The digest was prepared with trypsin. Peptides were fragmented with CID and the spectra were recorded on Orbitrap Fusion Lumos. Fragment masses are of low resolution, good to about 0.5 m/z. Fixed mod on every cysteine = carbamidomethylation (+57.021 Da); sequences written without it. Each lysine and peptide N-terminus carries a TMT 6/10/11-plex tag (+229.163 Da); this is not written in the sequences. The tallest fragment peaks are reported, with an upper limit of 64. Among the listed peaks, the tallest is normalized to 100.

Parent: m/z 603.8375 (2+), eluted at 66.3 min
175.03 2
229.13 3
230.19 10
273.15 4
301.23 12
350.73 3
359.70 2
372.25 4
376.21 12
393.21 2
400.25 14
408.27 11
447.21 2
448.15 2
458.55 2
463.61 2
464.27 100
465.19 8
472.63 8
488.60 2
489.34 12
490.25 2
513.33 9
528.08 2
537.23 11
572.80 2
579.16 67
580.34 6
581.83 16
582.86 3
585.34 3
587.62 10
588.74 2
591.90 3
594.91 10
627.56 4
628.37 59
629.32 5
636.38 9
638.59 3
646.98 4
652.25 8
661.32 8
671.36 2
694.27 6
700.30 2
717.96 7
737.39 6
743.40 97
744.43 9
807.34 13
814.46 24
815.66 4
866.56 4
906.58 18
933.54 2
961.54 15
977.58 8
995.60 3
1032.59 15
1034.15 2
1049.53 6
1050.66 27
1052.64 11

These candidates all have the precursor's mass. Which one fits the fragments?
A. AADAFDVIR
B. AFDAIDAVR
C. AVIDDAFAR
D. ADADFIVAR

Best fit: C
Per candidate, the matched b and y ions number 5 for A, 7 for B, 15 for C and 6 for D.

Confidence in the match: confident
What each peak is: 175.03 y1, 229.13 y2-NH3, 273.15 a1, 301.23 b1, 372.25 a2, 376.21 y3-NH3, 393.21 y3, 400.25 b2, 447.21 y4-NH3, 464.27 y4, 465.19 y4 13C, 513.33 b3, 579.16 y5, 580.34 y5 13C, 594.91 precursor-H2O++, 628.37 b4, 629.32 b4 13C, 694.27 y6, 743.40 b5, 744.43 b5 13C, 807.34 y7, 814.46 b6, 815.66 b6 13C, 906.58 y8, 961.54 b7, 1032.59 b8